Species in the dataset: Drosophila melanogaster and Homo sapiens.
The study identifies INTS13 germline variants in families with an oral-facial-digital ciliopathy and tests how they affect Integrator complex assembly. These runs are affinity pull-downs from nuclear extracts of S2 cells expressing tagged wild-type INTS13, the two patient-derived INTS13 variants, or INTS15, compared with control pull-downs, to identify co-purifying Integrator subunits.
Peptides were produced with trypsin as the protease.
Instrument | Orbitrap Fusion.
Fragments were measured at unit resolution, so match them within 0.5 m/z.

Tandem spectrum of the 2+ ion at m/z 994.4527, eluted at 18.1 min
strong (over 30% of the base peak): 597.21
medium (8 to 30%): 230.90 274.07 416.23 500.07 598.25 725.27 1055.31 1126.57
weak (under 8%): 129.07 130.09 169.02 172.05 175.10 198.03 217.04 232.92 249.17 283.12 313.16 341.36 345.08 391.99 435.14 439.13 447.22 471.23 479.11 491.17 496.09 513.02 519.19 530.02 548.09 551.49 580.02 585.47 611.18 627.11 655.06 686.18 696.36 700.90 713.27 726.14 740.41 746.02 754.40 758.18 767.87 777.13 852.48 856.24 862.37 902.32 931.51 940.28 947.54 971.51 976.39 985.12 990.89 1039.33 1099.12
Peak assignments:
175.10	y1 +R
274.07	y2 +V
500.07	y4 +PE
597.21	y5 +P
725.27	y6 +Q
940.28	y8 +NT
1055.31	y9 +D
1126.57	y10 +A
416.23	b4
862.37	b8
530.02	b5-NH3
217.04	a2
598.25	y5 M+1
726.14	y6 M+1
Sequence: MLNGMSNNADNTQPPEVR - 99%
Molecular formula: C79H130N26O30S2
Theoretical neutral mass: 1986.8888 Da
Precursor error: +1.0 ppm
Matched intensity: 49%
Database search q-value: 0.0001
Observed mass: 1986.891 Da